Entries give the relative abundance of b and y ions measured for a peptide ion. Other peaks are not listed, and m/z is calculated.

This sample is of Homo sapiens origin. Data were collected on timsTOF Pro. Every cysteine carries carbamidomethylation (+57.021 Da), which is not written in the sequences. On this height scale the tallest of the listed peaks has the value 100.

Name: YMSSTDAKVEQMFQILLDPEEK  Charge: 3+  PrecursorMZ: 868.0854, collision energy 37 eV
295.11[79%][b2] 422.23[67%][y7²⁺] 502.25[100%][y4] 556.75[61%][b10²⁺] 570.22[30%][b5]
616.33[41%][y10²⁺] 617.28[37%][y5] 620.78[34%][b11²⁺] 685.25[34%][b6] 730.36[95%][y6]
823.86[29%][b14²⁺] 843.45[92%][y7] 880.41[66%][b15²⁺] 884.38[22%][b8] 936.95[70%][b16²⁺]
956.53[80%][y8] 1067.54[36%][y18²⁺] 1084.59[33%][y9] 1112.49[22%][b10] 1154.57[38%][y20²⁺]
1231.66[29%][y10] 1240.55[5%][b11] 1518.66[25%][b13]

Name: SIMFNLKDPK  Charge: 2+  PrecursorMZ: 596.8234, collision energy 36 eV
244.17[100%][y2] 332.16[45%][b3] 600.37[71%][y5] 706.36[53%][b6] 714.41[52%][y6]
861.48[76%][y7] 949.48[65%][b8] 992.52[28%][y8]

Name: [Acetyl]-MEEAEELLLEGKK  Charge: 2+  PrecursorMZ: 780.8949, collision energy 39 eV
432.14[93%][b3] 461.27[48%][y4] 574.36[61%][y5] 632.22[37%][b5] 687.44[66%][y6]
761.27[22%][b6] 874.35[61%][b7] 929.57[100%][y8] 1058.61[26%][y9] 1129.65[70%][y10]
1387.73[30%][y12]

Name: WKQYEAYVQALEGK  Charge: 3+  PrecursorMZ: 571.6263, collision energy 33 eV
333.18[44%][y3] 446.26[40%][y4] 517.30[64%][y5] 606.30[72%][b4] 645.36[100%][y6]
735.35[52%][b5] 744.43[38%][y7] 806.38[47%][b6] 969.45[39%][b7] 1068.51[50%][b8]

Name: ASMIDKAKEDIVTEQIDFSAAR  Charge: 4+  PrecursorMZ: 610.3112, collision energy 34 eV
290.12[62%][b3] 317.19[23%][y3] 403.20[44%][b4] 404.23[40%][y4] 518.23[31%][b5]
545.27[30%][b10²⁺] 551.29[30%][y5] 601.81[32%][b11²⁺] 646.32[37%][b6] 651.34[25%][b12²⁺]
666.32[90%][y6] 701.87[100%][b13²⁺] 717.36[32%][b7] 779.40[34%][y7] 1402.72[17%][b13]

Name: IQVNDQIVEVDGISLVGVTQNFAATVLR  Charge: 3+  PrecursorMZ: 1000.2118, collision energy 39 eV
288.20[58%][y2] 341.22[89%][b3] 387.27[66%][y3] 455.26[77%][b4] 488.32[55%][y4]
559.36[44%][y5] 560.81[94%][y10²⁺] 570.29[26%][b5] 630.39[55%][y6] 688.39[55%][y13²⁺]
698.35[60%][b6] 744.93[100%][y14²⁺] 777.46[52%][y7] 811.43[59%][b7] 891.50[66%][y8]
910.50[85%][b8] 1019.56[83%][y9] 1039.54[82%][b9] 1120.61[25%][y10] 1138.61[48%][b10]
1219.68[31%][y11] 1276.70[44%][y12] 1310.66[93%][b12] 1379.24[51%][y26²⁺] 1423.74[39%][b13]
1575.89[19%][y15]

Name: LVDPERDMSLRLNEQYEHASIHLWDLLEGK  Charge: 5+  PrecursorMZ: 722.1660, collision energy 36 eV
333.18[72%][y3] 446.26[78%][y4] 555.80[60%][y9²⁺] 559.34[47%][y5] 578.79[53%][b10²⁺]
612.34[55%][y10²⁺] 655.86[69%][y11²⁺] 674.37[44%][y6] 691.38[82%][y12²⁺] 759.91[48%][y13²⁺]
824.43[80%][y14²⁺] 825.41[97%][b7] 834.92[100%][b14²⁺] 860.45[78%][y7] 898.95[78%][b15²⁺]
905.96[15%][y15²⁺] 973.54[10%][y8] 1043.48[66%][b9] 1045.00[36%][b17²⁺] 1110.59[74%][y9]
1192.57[89%][b20²⁺]

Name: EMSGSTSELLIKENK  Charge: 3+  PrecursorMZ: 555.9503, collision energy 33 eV
261.09[72%][b2] 261.16[100%][y2] 390.20[74%][y3] 429.28[92%][y7²⁺] 518.29[37%][y4]
537.31[67%][y9²⁺] 587.84[83%][y10²⁺] 593.22[36%][b6] 631.38[60%][y5] 659.86[90%][y12²⁺]
703.38[65%][y13²⁺] 744.46[62%][y6] 857.55[42%][y7] 986.59[21%][y8] 1073.62[44%][y9]

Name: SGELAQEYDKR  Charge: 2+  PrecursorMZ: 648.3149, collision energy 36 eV
274.10[80%][b3] 303.21[64%][y2] 387.19[27%][b4] 418.24[28%][y3] 581.30[10%][y4]
710.35[39%][y5] 715.33[39%][b7] 838.41[100%][y6] 909.44[31%][y7] 993.42[26%][b9]
1022.53[33%][y8]